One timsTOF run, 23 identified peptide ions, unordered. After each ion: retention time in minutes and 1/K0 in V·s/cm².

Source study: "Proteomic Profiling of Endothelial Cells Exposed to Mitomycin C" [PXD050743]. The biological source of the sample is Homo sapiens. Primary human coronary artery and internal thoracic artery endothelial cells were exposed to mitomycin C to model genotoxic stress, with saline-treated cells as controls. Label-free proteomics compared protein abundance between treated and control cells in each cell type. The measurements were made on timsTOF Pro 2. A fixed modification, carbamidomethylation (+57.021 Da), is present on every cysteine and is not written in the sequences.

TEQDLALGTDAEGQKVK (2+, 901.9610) RT 16.7 min; 1/K0 = 1.157
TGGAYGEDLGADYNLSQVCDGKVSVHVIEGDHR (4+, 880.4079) RT 37.1 min; 1/K0 = 1.084
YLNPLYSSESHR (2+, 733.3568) RT 21.1 min; 1/K0 = 1.037
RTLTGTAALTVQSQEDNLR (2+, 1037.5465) RT 25.6 min; 1/K0 = 1.189
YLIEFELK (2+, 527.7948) RT 48.2 min; 1/K0 = 0.882
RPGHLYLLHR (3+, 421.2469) RT 12.8 min; 1/K0 = 0.748
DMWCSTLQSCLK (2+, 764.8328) RT 39.1 min; 1/K0 = 1.025
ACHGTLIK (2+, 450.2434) RT 7.9 min; 1/K0 = 0.807
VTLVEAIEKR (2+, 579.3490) RT 27.3 min; 1/K0 = 0.947
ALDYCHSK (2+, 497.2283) RT 7.4 min; 1/K0 = 0.857
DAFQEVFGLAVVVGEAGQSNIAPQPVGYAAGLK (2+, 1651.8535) RT 63.0 min; 1/K0 = 1.514
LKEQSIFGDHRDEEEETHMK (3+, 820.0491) RT 14.8 min; 1/K0 = 0.982
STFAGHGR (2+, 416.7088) RT 5.7 min; 1/K0 = 0.784
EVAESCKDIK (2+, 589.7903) RT 7.0 min; 1/K0 = 0.927
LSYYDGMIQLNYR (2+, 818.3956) RT 44.6 min; 1/K0 = 1.079
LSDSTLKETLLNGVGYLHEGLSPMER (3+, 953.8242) RT 55.7 min; 1/K0 = 1.088
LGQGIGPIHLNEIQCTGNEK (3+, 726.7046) RT 35.7 min; 1/K0 = 0.891
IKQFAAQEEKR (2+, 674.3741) RT 7.5 min; 1/K0 = 0.993
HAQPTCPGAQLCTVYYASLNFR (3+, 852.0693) RT 47.1 min; 1/K0 = 1.060
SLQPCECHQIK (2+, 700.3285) RT 9.9 min; 1/K0 = 0.993
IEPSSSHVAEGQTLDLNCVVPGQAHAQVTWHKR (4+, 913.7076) RT 31.4 min; 1/K0 = 1.065
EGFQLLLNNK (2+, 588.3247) RT 40.2 min; 1/K0 = 0.922
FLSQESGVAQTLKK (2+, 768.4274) RT 20.0 min; 1/K0 = 1.103